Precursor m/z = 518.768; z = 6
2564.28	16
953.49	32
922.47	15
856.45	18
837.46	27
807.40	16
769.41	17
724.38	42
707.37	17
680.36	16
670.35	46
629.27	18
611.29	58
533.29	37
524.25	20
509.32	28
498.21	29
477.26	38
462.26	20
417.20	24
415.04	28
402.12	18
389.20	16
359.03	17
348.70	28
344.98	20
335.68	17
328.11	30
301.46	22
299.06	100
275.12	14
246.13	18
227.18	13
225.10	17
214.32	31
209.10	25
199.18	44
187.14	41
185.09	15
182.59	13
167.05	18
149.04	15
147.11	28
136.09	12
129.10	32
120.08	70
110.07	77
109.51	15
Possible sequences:
#1 LLSHC(cam)LLVTLAAHHPDDFNPSVHASLDK (fairly high)
Modifications: carbamidomethylation on C5 | Elemental formula: C138H215N39O41S | Monoisotopic mass: 3106.5658 Da | Intensity explained: 58% | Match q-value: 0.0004 | Measured neutral mass: 3106.564 Da | Order taken from the database: S3-C5, V8-N19, S25-D27
Peak labels: 147.11: y1, 462.26: y4, 533.29: y5, 670.35: y6, 335.68: y6++, 769.41: y7, 856.45: y8, 953.49: y9, 477.26: y9++, 227.18: b2, 611.29: b5, 724.38: b6, 837.46: b7, 129.10: y1-H2O, 199.18: a2, 185.09: PS internal, 209.10: AH internal, 225.10: SH internal, 275.12: HH internal, 328.11: PDD internal, 417.20: AAHH internal, 498.21: LSHC(cam) internal, 110.07: immonium H, 120.08: immonium F

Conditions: The sample is from Sus scrofa domesticus. Protease for the digest: trypsin. How were the spectra acquired? On Q Exactive HF, using HCD.